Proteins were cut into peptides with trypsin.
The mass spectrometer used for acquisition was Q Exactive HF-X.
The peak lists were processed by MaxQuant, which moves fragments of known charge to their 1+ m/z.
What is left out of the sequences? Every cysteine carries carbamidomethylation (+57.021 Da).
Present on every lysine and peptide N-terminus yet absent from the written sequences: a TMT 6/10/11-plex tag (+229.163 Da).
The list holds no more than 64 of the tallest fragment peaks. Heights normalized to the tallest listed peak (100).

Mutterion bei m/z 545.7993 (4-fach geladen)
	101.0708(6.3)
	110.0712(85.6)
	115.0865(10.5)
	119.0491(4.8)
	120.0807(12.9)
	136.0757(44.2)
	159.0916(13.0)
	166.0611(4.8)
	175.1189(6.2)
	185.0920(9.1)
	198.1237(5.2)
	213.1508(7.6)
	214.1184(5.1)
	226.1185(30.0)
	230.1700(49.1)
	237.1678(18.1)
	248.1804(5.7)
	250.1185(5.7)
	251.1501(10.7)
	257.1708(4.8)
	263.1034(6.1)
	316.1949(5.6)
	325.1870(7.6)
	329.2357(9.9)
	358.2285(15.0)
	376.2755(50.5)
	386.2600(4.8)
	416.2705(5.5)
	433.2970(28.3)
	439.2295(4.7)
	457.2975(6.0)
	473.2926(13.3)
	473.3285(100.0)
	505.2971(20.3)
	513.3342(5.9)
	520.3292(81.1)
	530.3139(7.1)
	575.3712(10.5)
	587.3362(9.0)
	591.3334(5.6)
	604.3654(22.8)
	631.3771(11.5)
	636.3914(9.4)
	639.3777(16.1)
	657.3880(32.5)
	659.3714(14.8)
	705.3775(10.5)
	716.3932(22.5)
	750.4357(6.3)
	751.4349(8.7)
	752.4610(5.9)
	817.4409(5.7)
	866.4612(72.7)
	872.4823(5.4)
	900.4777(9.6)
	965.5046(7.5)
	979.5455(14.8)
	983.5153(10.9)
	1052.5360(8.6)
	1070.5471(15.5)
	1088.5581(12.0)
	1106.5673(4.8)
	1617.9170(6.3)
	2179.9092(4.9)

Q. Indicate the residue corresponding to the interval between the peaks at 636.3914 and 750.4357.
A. Gap 114.0443: asparagine (N), residue mass 114.0429.

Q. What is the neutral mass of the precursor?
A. Using (m/z − 1.00728) × 4, the mass is 2179.168 Da.

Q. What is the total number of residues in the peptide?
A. Residue count: 16.

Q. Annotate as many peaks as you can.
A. y1+ +K 376.2755 | y2+ +P 473.3285 | y2++ 237.1678 | y3+ +Y 636.3914 | y4+ +N 750.4357 | b1+ +V 329.2357 | b2+ +S 416.2705 | b3+ +G 473.2926 | b4+ +W 659.3714 | b5+ +G 716.3932 | b6+ +T 817.4409 | b9+ +TTS 1106.5673 | b7-H2O+ 900.4777 | b9-H2O+ 1088.5581 | a4+ 631.3771 | int PQV 325.1870 | int PQVN 439.2295 | Imm-Q 101.0708 | Imm-Y 136.0757 | Imm-W 159.0916 | cleaved tag 230.1700

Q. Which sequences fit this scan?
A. VSGWGTTTSPQVNYPK [almost certain, 99%]